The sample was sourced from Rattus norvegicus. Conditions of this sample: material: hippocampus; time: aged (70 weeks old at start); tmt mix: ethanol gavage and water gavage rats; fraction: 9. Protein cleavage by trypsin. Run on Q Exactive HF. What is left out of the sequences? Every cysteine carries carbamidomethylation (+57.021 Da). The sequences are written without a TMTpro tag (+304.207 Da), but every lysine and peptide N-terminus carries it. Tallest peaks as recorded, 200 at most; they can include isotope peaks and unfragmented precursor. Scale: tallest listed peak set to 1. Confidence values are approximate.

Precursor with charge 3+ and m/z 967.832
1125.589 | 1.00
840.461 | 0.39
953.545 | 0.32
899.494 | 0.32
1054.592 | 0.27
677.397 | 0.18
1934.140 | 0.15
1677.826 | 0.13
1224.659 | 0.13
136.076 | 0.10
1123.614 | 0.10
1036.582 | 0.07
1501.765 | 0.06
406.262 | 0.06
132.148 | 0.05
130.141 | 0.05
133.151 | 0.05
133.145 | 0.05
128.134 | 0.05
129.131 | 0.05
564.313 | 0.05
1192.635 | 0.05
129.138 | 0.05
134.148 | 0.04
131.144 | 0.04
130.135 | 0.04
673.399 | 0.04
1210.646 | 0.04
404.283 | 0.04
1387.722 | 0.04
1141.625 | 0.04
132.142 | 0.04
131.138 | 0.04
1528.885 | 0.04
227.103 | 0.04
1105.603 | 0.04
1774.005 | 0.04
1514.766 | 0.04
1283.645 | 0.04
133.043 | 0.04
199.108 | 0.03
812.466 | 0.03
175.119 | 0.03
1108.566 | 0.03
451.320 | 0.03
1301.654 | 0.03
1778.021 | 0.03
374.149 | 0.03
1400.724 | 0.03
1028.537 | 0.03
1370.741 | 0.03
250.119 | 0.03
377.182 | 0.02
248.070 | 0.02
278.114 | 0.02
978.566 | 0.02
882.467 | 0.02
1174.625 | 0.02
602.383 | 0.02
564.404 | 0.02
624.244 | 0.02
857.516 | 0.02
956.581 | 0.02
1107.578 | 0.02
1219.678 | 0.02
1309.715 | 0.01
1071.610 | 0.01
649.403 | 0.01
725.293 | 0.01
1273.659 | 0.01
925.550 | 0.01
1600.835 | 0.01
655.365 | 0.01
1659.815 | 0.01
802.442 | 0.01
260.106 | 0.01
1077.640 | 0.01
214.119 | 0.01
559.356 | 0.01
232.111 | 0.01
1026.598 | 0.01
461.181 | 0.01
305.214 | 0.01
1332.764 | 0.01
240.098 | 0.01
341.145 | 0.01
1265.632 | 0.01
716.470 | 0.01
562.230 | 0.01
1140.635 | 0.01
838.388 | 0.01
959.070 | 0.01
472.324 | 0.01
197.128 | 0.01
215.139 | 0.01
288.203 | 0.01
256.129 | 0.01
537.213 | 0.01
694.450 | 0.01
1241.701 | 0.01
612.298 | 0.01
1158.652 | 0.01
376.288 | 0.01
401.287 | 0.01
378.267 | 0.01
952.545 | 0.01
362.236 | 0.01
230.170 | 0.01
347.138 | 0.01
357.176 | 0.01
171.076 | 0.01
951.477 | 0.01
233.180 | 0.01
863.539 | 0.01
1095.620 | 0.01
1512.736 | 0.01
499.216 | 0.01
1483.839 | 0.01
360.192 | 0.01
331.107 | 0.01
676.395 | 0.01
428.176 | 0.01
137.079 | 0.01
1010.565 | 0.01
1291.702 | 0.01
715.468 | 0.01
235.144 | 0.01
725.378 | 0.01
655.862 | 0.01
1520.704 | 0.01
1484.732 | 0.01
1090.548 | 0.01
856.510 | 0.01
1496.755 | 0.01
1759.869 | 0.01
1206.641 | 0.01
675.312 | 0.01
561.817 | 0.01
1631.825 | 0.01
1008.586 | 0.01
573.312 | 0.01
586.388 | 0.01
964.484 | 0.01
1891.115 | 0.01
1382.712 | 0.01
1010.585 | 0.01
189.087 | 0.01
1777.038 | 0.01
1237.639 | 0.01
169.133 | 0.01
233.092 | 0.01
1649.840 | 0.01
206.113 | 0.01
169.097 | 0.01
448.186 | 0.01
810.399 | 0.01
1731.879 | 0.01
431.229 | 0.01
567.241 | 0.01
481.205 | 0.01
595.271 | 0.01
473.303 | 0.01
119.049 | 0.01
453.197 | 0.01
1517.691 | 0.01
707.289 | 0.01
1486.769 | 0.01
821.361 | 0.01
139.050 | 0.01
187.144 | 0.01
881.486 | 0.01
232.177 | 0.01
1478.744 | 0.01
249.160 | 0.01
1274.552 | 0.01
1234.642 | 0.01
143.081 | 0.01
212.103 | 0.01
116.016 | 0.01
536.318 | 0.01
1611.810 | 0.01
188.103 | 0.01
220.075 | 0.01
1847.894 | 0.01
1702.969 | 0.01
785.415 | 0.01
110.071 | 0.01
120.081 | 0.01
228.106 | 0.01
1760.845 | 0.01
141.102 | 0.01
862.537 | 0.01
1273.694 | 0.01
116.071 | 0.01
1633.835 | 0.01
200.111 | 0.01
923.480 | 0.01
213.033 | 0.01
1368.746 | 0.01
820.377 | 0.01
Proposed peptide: VCLYLTSCVNYVPEPENSALLR
Confidence: 99%
Modifications: only the fixed ones
Molecular formula: C122[13C]7H206N30[15N]2O39S2
Monoisotopic mass: 2900.4737 Da
Matched intensity: 81%
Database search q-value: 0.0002
Taxon: Rattus norvegicus
Precursor neutral mass: 2900.474 Da
Residues the ladder does not order: none
Peak annotations:
128.134,tag reporter
129.131,tag reporter
129.138,tag reporter
130.135,tag reporter
130.141,tag reporter
131.138,tag reporter
131.144,tag reporter
132.142,tag reporter
132.148,tag reporter
133.043,Imm-C(cam)
133.145,tag reporter
133.151,tag reporter
134.148,tag reporter
136.076,Imm-Y
137.079,Imm-Y M+1
169.133,int. VP-CO
171.076,int. TS-H2O
175.119,y1
187.144,int. LT-CO
189.087,int. TS
197.128,int. VP
199.108,int. PE-CO
200.111,int. PE-CO M+1
214.119,int. VN
215.139,int. LT
220.075,int. SC-CO
227.103,int. PE
228.106,int. PE M+1
232.111,int. CV-CO
248.070,int. SC
250.119,int. NY-CO
260.106,int. CV
278.114,int. NY
288.203,y2
305.214,tag ion
341.145,int. PEN
347.138,int. SCV
360.192,int. YVP
374.149,int. CVN
376.288,a1
377.182,int. VNY
401.287,y3
404.283,b1
428.176,int. PENS
448.186,int. TSCV
453.197,int. PEPE
461.181,int. SCVN
472.324,y4
499.216,int. PENSA
536.318,a2
537.213,int. CVNY
559.356,y5
564.313,b2
567.241,int. PEPEN
612.298,int. PENSAL
649.403,a3
673.399,y6
677.397,b3
785.415,y7-NH3
802.442,y7
812.466,a4
840.461,b4
881.486,y8-H2O
882.467,y8-NH3
899.494,y8
925.550,a5
953.545,b5
1026.598,a6
1028.537,y9
1036.582,b6-H2O
1054.592,b6
1107.578,y10-H2O
1108.566,y10-NH3
1123.614,b7-H2O
1125.589,y10
1141.625,b7
1206.641,y11-H2O
1224.659,y11
1273.659,a8
1283.645,b8-H2O
1301.654,b8
1382.712,b9-H2O
1387.722,y12
1400.724,b9
1484.732,y13-NH3
1486.769,a10
1496.755,b10-H2O
1501.765,y13
1514.766,b10
1600.835,y14
1649.840,a11
1659.815,b11-H2O
1677.826,b11
1759.869,b12-NH3
1847.894,y16